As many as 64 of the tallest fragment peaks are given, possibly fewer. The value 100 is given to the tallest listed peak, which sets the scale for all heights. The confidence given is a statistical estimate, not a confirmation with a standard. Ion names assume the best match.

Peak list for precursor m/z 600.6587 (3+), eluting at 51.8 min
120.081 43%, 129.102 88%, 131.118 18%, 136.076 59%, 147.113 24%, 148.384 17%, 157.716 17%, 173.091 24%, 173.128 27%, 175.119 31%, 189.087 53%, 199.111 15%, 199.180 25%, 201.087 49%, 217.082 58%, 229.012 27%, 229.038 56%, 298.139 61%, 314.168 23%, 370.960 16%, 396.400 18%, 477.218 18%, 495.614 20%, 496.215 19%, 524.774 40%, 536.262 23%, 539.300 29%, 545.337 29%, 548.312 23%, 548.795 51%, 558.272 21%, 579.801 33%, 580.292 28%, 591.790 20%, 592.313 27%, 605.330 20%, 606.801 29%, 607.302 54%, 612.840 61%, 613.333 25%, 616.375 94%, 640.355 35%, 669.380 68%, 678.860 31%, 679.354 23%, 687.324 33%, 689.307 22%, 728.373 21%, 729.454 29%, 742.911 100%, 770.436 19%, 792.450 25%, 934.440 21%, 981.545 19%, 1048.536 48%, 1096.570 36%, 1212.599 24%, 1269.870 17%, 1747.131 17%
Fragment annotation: y1 = 147.11 | y4 = 545.34 | y5 = 616.38 | y6 = 729.45 | y8 = 981.55 | y9 = 1096.57 | y9++ = 548.80 | y10++ = 612.84 | y11++ = 669.38 | y12++ = 742.91 | y12+++ = 495.61 | y13++ = 792.45 | b2 = 217.08 | b8 = 934.44 | b9++ = 536.26 | y1-H2O = 129.10 | b3-H2O = 298.14 | a2 = 189.09 | AIE internal = 314.17 | KDN[Deamidated]H internal = 496.22 | immonium F = 120.08
Best candidate: DTVFLKDN[Deamidated]HLAIERK [98%]
PTMs: deamidation on N8 | Molecular formula: C80H130N22O25 | Precursor error: -1.9 ppm | Explained intensity: 47% | Bond coverage: 11 of 14 | Observed mass: 1798.954 Da | Order not shown by the fragments: D1-T2, I12-R14

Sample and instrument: Organism of origin: Homo sapiens. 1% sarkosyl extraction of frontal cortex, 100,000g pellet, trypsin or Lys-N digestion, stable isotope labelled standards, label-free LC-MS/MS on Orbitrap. Digest: trypsin. Spectra from Orbitrap Eclipse, fragmentation method HCD.